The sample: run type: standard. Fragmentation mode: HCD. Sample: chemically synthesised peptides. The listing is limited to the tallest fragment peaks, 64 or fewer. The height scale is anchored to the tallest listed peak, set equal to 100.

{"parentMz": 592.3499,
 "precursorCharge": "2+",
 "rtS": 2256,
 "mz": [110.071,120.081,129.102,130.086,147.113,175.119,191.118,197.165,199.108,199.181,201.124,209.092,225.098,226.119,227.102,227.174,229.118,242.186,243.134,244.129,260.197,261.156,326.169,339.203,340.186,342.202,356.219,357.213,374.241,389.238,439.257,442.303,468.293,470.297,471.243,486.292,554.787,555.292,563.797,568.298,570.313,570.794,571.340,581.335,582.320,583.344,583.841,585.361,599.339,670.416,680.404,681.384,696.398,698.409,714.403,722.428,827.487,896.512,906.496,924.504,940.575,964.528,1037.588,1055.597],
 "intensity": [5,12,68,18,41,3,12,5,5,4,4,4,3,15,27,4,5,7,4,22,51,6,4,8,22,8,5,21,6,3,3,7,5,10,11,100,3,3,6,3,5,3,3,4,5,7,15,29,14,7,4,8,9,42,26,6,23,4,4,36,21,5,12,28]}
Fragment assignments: y(1)-H2O 129.102, y(1)-NH3 130.086, y(1) 147.113, LL-CO internal 199.181, DL-CO internal 201.124, b(2)-H2O 226.119, b(2)-NH3 227.102, LL internal 227.174, DL internal 229.118, y(2)-H2O 242.186, LE internal 243.134, b(2) 244.129, y(2) 260.197, EVP internal 326.169, b(3)-H2O 339.203, b(3)-NH3 340.186, DLL internal 342.202, LLE internal 356.219, b(3) 357.213, y(3) 389.238, LEVP internal 439.257, a(4) 442.303, b(4) 470.297, DLLE internal 471.243, y(4) 486.292, b(5)-H2O 581.335, b(5)-NH3 582.320, precursor-H2O++ 583.344, precursor-NH3++ 583.841, y(5) 585.361, b(5) 599.339, a(6) 670.416, b(6)-H2O 680.404, b(6)-NH3 681.384, y(6)-H2O 696.398, b(6) 698.409, y(6) 714.403, y(7) 827.487, a(8) 896.512, b(8)-H2O 906.496, b(8) 924.504, y(8) 940.575, b(9) 1037.588, y(9) 1055.597
Best candidate: KDLLEVPEIK
Match confidence: 99%
PTMs: none; Formula: C54H94N12O17; Calculated mass: 1182.6860 Da; Precursor mass error: -0.6 ppm; Observed mass: 1182.685 Da